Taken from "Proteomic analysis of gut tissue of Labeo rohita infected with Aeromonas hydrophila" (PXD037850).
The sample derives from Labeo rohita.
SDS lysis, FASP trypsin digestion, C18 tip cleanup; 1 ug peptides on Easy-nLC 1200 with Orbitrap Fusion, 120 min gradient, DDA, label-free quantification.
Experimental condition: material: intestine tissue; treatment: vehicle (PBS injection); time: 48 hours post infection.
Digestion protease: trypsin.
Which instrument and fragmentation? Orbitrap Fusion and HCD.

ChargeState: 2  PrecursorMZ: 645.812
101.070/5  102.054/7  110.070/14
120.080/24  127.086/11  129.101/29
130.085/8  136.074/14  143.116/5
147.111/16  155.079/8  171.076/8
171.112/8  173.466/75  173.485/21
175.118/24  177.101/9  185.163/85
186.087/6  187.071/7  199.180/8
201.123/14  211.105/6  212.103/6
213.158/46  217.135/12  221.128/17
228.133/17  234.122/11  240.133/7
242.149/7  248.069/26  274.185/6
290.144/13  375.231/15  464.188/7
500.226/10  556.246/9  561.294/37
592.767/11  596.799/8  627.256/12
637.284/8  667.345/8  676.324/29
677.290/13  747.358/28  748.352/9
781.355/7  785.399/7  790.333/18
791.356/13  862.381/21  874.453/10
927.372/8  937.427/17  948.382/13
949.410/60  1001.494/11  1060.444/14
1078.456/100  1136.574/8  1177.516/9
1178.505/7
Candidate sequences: {"LVESDADADTVR": "almost certain, 99%"}
Chemical formula: C52H87N15O23; Explained intensity: 45%; Cleavages seen: 10 of 11; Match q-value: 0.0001; Order not shown by the fragments: A8-D9
Labelled peaks: y1 175.118; y2 274.185; y3 375.231; y5 561.294; y6 676.324; y7 747.358; y8 862.381; y9 949.410; y10 1078.456; y11 1177.516; b2 213.158; y10-H2O 1060.444; a2 185.163; int(DA) 187.071; int(TV) 201.123; imm E 102.054